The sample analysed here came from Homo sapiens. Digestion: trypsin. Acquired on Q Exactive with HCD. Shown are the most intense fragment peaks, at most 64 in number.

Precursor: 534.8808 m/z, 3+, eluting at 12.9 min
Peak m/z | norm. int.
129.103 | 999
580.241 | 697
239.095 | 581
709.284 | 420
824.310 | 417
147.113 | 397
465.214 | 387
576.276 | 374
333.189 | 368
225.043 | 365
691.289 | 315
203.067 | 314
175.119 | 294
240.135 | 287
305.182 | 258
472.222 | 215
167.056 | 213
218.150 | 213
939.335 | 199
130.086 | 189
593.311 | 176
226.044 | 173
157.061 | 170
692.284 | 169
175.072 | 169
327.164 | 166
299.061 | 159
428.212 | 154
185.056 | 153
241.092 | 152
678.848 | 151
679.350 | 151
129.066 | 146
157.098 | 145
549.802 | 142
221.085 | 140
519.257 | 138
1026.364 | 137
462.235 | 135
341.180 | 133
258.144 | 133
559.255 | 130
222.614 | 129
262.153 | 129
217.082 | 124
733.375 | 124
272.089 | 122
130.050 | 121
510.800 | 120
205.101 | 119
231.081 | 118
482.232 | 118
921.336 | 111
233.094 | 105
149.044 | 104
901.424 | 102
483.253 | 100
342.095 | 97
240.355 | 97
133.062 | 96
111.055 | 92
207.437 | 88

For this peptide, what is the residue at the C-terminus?
K (lysine).

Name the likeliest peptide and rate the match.
  EKTMSSDDEDC[+57.0215]SAK, very strong

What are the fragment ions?
147.113: y1
218.150: y2
305.182: y3
465.214: y4
580.241: y5
709.284: y6
824.310: y7
939.335: y8
1026.364: y9
258.144: b2
129.103: y1-H2O
130.086: y1-NH3
240.135: b2-H2O
341.180: b3-H2O
472.222: b4-H2O
559.255: b5-H2O

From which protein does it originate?
Integrator complex subunit 10 (INTS10, Q9NVR2), residues 377 to 390.

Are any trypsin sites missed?
After K2; 1 in total.

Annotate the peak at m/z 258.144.
mz=258.144; ion=b2; description=the first 2 residues (EK), charge 1+